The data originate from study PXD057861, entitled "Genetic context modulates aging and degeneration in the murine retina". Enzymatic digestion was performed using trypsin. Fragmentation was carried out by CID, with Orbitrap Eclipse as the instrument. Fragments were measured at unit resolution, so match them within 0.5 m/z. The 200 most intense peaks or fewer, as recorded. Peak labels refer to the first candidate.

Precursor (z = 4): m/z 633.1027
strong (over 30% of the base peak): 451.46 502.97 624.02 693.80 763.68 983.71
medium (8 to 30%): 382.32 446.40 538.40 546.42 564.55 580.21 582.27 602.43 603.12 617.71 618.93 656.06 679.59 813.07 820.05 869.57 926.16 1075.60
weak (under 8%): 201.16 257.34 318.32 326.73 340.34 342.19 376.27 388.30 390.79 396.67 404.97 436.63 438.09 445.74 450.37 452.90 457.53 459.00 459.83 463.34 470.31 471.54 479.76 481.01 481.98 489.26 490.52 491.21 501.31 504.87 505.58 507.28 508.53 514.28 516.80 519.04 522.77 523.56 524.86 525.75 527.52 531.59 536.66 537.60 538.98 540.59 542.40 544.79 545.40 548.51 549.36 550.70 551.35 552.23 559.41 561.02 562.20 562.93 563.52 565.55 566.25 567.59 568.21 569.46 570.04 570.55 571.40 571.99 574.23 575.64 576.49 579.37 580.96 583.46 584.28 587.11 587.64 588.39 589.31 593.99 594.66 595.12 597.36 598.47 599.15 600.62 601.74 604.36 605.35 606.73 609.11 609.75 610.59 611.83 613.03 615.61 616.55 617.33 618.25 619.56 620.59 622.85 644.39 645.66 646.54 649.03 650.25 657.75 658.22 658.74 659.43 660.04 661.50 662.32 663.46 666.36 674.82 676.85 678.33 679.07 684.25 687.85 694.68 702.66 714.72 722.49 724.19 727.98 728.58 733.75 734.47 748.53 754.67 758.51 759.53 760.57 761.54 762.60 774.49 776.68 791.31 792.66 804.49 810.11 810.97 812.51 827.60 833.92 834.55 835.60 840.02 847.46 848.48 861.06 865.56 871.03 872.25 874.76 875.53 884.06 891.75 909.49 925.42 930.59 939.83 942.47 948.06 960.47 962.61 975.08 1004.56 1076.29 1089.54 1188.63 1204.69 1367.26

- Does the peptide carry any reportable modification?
  Yes: a TMTpro tag on the N-terminus and a TMTpro tag on K16.

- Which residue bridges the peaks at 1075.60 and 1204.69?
  The spacing comes out at 129.09. That corresponds to glutamate (E), residue mass 129.04.

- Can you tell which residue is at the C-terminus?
  It is lysine (K).

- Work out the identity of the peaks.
  451.46  y1
564.55  y2
679.59  y3
792.66  y4
582.27  y7²⁺
663.46  y8²⁺
763.68  y10²⁺
820.05  y11²⁺
382.32  b4²⁺
446.40  b5²⁺
502.97  b6²⁺
1075.60  b7
538.40  b7²⁺
1204.69  b8
603.12  b8²⁺
813.07  b11²⁺
869.57  b12²⁺
926.16  b13²⁺
983.71  b14²⁺
546.42  y2-H2O
661.50  y3-H2O
565.55  y2 13C

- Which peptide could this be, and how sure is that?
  {"(tmtpro)-AMQQQLAEYQELLDIK(tmtpro)": "almost certain, 99%"}

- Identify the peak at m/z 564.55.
  Ion: y2. m/z: 564.55. Corresponds to the last 2 residues (IK), charge 1+.

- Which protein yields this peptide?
  Lamin-B2 (Lmnb2, P21619), residues 344 to 359.

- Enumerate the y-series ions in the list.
  y1, y2, y3, y4, y7, y8, y10 and y11.